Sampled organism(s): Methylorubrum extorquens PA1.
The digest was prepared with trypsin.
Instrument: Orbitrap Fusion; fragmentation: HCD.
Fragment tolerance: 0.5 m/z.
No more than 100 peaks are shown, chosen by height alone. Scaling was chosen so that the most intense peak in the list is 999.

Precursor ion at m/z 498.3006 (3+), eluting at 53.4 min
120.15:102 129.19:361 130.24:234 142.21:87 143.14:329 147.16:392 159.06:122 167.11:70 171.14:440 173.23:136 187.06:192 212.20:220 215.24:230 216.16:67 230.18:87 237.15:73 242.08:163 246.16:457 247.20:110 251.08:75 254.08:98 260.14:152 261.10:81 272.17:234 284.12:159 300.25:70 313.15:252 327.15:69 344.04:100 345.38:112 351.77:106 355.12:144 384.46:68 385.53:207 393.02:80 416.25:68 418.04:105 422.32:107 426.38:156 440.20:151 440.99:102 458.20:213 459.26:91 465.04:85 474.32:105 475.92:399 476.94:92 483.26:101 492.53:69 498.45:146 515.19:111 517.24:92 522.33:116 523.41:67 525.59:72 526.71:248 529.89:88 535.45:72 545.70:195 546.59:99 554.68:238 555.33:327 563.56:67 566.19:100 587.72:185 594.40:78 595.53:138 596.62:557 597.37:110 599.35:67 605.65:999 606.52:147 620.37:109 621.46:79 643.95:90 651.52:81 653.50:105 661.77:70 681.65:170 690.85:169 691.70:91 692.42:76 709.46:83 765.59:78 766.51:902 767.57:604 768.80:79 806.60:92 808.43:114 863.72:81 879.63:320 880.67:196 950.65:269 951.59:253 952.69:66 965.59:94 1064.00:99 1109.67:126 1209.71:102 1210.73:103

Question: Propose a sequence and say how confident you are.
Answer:
- LGITGTALGNHLVVK [0.99]

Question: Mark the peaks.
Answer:
129.19: y1-H2O
143.14: a2
147.16: y1
171.14: b2
173.23: y3^2
246.16: y2
345.38: y3
393.02: b9^2
475.92: y9^2
492.53: precursor-H2O^3
526.71: y10^2
555.33: y11^2
595.53: y5
605.65: y12^2
692.42: y6-NH3
709.46: y6
766.51: y7
879.63: y8
880.67: y8 isotope
950.65: y9
1209.71: y12

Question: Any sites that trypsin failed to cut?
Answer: No site was missed.

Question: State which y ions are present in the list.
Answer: y1, y2, y3, y5, y6, y7, y8, y9, y10, y11 and y12.